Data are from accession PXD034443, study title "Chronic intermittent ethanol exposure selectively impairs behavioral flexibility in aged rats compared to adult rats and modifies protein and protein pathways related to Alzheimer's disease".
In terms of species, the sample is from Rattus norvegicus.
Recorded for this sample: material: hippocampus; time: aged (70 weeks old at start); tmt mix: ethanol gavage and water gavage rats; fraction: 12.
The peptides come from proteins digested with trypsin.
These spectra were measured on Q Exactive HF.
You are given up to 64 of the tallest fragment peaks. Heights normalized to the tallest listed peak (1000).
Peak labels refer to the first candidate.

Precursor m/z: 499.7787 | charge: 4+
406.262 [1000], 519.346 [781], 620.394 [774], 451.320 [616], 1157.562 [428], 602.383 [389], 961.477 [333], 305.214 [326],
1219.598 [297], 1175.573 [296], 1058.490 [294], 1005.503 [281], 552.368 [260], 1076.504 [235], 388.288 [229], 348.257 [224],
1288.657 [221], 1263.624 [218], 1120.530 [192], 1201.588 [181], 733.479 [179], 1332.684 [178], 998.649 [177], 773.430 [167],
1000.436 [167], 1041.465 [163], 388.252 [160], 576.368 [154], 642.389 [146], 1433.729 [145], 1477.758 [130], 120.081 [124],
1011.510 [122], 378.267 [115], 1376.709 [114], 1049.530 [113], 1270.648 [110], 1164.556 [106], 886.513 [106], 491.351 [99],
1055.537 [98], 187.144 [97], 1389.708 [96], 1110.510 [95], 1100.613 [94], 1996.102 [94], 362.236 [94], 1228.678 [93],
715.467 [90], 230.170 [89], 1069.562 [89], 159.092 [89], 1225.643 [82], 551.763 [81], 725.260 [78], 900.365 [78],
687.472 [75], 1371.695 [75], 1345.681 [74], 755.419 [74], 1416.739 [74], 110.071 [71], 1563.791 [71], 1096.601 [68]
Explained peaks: 451.320 -> y1 | 552.368 -> y2 | 1164.556 -> y8 | 1263.624 -> y9 | 1376.709 -> y10 | 1477.758 -> y11 | 406.262 -> b1 | 519.346 -> b2 | 620.394 -> b3 | 733.479 -> b4 | 602.383 -> b3-H2O | 715.467 -> b4-H2O | 378.267 -> a1 | 491.351 -> a2 | 1996.102 -> precursor | 305.214 -> cleaved tag
Peptide call: (+304.21)-TLTIVDTGIGMTK(+304.21), carrying a calcium ion in place of two protons (+37.947 Da) at an undetermined site
Posterior probability: 0.45
Competing matches: (+304.21)-TLTLVDTGIGMTK(+304.21) + a calcium ion in place of two protons (+37.947 Da) (site open) [0.45]
These differ only by I and L, which have the same mass.
Observed mass: 1995.086 Da